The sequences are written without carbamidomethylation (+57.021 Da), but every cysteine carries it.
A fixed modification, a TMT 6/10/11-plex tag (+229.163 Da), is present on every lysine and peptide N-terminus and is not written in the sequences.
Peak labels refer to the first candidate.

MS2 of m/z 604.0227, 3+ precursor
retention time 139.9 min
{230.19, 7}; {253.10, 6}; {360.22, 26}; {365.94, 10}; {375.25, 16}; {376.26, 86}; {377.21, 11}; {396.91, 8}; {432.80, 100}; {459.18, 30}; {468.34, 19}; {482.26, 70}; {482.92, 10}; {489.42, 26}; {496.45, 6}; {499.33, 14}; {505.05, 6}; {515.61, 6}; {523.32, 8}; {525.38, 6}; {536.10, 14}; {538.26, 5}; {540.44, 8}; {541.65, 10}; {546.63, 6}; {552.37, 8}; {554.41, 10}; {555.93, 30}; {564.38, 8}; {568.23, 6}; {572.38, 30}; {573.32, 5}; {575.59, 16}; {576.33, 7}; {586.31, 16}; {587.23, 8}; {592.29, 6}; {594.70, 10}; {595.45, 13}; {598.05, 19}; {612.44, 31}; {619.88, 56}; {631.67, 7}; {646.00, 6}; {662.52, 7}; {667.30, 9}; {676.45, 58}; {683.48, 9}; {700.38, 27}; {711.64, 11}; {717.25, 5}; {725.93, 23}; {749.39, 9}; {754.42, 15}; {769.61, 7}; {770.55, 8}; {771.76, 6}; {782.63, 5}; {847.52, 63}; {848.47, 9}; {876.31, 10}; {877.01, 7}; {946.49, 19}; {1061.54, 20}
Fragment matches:
230.19,y5^2+
360.22,y4
375.25,b5^2+
432.80,b6^2+
459.18,y5
482.26,b7^2+
499.33,b3
554.41,y6-18
555.93,b8^2+
572.38,y6
573.32,y6 isotope
598.05,p-18^3+
612.44,b4
619.88,b9^2+
676.45,b10^2+
700.38,y7
725.93,b11^2+
749.39,b5
754.42,b12^2+
847.52,y8
848.47,y8 isotope
946.49,y9
1061.54,y10
Top candidate: VGLIHDVFQLVGAGR
Reliability: high, 99%
Not ruled out: none
Calculated monoisotopic mass: 1809.0464 Da
Matched intensity: 61%
Organism: Homo sapiens
Order not fixed by the main ion series: V1-L3, A13-R15

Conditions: This one is from Homo sapiens. Experimental condition: fraction: 17. Peptides were produced with trypsin as the protease. Data were collected with CID fragmentation on Orbitrap Fusion Lumos. MS2 resolution: low (0.5 m/z tolerance).